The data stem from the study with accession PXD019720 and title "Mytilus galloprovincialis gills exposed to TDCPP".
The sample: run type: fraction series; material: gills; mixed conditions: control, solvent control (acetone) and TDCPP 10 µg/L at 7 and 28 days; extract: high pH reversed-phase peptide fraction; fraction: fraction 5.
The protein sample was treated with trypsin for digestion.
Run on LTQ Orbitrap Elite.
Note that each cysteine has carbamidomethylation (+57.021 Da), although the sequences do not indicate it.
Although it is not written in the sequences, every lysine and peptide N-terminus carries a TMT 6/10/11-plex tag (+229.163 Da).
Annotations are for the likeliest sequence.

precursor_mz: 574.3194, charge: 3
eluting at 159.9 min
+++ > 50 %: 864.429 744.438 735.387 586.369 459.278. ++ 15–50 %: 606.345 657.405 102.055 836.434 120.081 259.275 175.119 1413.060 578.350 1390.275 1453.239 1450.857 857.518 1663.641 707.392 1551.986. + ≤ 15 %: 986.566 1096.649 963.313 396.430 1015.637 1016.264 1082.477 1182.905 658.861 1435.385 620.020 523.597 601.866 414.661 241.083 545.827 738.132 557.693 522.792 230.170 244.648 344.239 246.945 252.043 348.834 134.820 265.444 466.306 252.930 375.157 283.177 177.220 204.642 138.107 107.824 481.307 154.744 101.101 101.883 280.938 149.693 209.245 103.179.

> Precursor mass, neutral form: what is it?
Result 1719.936 Da; calc: (m/z − 1.00728) × 3.

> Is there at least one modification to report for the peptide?
None.

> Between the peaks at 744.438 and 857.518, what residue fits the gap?
Gap of 113.080 observed, consistent with residue mass 113.084 for leucine or isoleucine (L/I).

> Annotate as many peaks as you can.
175.12  y1+ +R
586.37  y5+
657.41  y6+ +A
744.44  y7+ +S
857.52  y8+ +L
986.57  y9+ +E
459.28  b2+ +TQ
606.35  b3+ +F
735.39  b4+ +E
864.43  b5+ +E
578.35  a3+
707.39  a4+
836.43  a5+
102.06  E immonium
120.08  F immonium
230.17  intact tag

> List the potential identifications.
TQFEELSAGLLQR 0.99

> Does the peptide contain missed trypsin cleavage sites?
Missed cleavages: none.

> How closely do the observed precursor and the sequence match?
The m/z should be 574.3192 in theory, so the error is +0.3 ppm.

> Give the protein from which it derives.
Heat shock 70kDa protein 4 (MGAL_10B001456, A0A8B6HQH7), residues 305 to 317 (shared; other genes: 1).